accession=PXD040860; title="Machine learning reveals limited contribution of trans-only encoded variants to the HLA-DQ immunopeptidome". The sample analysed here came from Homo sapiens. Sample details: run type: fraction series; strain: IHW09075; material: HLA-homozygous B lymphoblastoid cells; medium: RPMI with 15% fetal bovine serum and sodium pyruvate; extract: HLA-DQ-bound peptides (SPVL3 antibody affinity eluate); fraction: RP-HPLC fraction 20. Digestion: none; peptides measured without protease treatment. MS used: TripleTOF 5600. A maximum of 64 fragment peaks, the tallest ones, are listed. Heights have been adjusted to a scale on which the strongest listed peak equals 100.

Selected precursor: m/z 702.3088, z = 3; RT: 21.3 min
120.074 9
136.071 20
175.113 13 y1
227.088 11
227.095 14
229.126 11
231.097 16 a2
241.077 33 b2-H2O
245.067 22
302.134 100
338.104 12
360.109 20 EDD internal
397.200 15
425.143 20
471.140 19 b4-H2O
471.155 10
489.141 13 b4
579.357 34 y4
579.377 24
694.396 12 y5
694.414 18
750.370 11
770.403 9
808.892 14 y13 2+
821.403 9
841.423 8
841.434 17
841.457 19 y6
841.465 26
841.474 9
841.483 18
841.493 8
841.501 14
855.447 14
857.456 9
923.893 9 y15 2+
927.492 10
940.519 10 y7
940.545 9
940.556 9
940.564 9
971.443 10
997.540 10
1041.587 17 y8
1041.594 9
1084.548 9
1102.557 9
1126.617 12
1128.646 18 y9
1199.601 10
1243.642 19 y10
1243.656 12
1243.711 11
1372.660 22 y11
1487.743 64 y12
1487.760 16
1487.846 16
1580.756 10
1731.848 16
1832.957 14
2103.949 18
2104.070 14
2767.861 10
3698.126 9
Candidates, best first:
* EEDDEDEDSTVFDIKYR, probability 99%
Molecular formula: C88H129N21O39; Monoisotopic mass: 2103.8757 Da; Mass error: +13.7 ppm; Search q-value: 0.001; Taxon: Homo sapiens